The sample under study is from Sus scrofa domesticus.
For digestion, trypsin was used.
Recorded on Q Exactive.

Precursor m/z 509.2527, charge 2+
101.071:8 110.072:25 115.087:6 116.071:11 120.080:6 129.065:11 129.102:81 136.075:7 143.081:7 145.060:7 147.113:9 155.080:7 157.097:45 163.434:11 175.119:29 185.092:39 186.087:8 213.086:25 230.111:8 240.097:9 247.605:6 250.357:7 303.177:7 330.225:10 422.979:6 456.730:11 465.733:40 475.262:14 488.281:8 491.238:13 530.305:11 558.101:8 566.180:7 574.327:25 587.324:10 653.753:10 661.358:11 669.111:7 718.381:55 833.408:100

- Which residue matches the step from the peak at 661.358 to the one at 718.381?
  gap=57.023; residue=glycine (G); residue mass=57.021

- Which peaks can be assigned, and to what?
  175.119 = y1 +R | 303.177 = y2 +Q | 475.262 = y4 +AT | 574.327 = y5 +V | 661.358 = y6 +S | 718.381 = y7 +G | 833.408 = y8 +D | 465.733 = y9++ +P | 185.092 = b2 +SP | 456.730 = y9-H2O++ | 157.097 = a2 | 145.060 = int GS | 213.086 = int PD | 230.111 = int TQ | 101.071 = Q immonium

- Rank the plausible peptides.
  SPDGSVATQR (confidence 0.99)

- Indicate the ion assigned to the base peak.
  The ion observed at m/z 833.408 is y8. It represents the last 8 residues (DGSVATQR), charge 1+.

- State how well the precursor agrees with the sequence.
  We calculate m/z 509.2516, so the error is +2.1 ppm.

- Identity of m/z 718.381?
  The annotation at m/z 718.381 is y7, which stands for the last 7 residues (GSVATQR), charge 1+.

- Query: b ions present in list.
  b2.